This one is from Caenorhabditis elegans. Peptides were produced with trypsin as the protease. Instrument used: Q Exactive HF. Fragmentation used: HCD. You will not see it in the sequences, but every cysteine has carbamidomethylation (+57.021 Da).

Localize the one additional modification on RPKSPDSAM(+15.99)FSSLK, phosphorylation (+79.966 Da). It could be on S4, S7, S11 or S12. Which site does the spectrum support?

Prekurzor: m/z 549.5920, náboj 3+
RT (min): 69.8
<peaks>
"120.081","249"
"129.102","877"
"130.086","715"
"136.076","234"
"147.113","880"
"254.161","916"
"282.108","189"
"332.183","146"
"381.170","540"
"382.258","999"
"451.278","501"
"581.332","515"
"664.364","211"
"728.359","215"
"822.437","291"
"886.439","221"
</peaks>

Site = S4; peptide = RPKS(+79.97)PDSAM(+15.99)FSSLK. The site that agrees with b6²⁺ at 381.170 and y8 at 886.439 is S4 and not S7. Fits S4, not S11: b6²⁺ at 381.170, y5 at 581.332 and y8 at 886.439. Agreement with b6²⁺ at 381.170, y5 at 581.332 and y8 at 886.439 is found for S4 but not for S12.

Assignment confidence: firm
Annotated peaks: {"b3": 382.258, "b2": 254.161, "y1": 147.113, "y1-H2O": 129.102, "y1-NH3": 130.086, "b6²⁺": 381.170, "y5": 581.332, "b4-H3PO4": 451.278, "y8-CH4SO": 822.437, "immonium F": 120.081, "y8": 886.439, "y6": 728.359, "y6-CH4SO": 664.364, "b6-H3PO4²⁺": 332.183}